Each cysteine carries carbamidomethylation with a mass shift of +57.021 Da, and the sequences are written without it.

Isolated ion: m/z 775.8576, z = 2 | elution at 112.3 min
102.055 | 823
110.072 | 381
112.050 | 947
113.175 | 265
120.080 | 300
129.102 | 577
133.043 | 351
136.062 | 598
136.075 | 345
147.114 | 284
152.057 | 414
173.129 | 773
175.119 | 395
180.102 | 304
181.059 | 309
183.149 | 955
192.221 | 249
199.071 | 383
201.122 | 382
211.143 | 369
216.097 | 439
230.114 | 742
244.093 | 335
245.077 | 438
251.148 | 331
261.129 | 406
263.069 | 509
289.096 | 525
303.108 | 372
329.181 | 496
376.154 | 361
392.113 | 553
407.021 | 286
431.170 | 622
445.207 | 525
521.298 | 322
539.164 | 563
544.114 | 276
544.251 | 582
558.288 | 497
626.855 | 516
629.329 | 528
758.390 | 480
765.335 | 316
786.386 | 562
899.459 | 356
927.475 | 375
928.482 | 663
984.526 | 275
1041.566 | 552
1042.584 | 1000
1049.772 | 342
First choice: AACQILEILM[+15.9949]DEE
Match confidence: fairly high, 90%
Could also be: none close
PTMs: oxidation on M10; Elemental formula: C64H107N15O25S2; Matched intensity: 20%; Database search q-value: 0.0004; Measured neutral mass: 1549.701 Da
Annotated peaks:
| m/z | ion |
|---|---|
| 102.055 | E immonium |
| 133.043 | C(cam) immonium |
| 303.108 | b(3) |
| 431.170 | b(4) |
| 539.164 | y(4) |
| 544.251 | b(5) |
| 758.390 | a(7) |
| 765.335 | y(6) |
| 786.386 | b(7) |
| 899.459 | b(8) |

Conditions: The peptides result from digestion with trypsin. How were the spectra acquired? On Orbitrap Exploris 480, using HCD.